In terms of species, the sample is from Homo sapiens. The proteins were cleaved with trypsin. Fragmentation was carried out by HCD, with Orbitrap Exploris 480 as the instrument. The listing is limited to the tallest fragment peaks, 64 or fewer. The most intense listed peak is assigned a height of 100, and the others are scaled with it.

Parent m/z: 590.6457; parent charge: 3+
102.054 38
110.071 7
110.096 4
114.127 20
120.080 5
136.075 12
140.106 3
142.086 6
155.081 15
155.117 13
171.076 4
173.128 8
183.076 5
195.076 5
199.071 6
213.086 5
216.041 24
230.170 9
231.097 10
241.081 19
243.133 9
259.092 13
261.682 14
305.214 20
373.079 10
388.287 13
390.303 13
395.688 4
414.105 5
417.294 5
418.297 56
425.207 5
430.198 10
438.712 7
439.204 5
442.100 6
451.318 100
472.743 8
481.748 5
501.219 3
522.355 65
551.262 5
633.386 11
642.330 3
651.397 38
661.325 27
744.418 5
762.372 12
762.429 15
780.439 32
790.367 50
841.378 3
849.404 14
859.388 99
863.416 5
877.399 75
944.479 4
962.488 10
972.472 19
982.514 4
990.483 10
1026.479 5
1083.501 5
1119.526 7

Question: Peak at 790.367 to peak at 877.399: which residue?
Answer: Spacing 87.032 -> serine (S), residue mass 87.032.

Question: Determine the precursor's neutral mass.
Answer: 1768.915 Da, where the mass equals 3 times (m/z − 1.00728).

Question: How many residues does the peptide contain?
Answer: 9 residues.

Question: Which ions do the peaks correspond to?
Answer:
102.054,E immonium
136.075,Y immonium
216.041,Y(ph) immonium
231.097,internal EE-28
241.081,internal EE-18
243.133,internal IE
259.092,internal EE
261.682,y2^2+
305.214,tag ion
373.079,internal Y[+79.9663]E
390.303,a1
418.297,b1
451.318,y1
522.355,y2
633.386,y3-18
651.397,y3
661.325,b2
762.372,a3
762.429,y4-18
780.439,y4
790.367,b3
849.404,a4
859.388,b4-18
877.399,b4
962.488,a5
972.472,b5-18
990.483,b5
1119.526,b6

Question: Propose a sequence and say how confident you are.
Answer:
1. [+304.2071]-IY[+79.9663]ESIEEAK[+304.2071]: 0.99

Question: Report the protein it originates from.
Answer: Rho-associated protein kinase 2 (ROCK2, O75116), residues 721 to 729.

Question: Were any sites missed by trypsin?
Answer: No missed sites.

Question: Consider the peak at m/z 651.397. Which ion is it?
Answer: The signal at m/z 651.397 is annotated y3: the last 3 residues (EAK), charge 1+.

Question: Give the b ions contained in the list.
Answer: b1, b2, b3, b4, b5 and b6.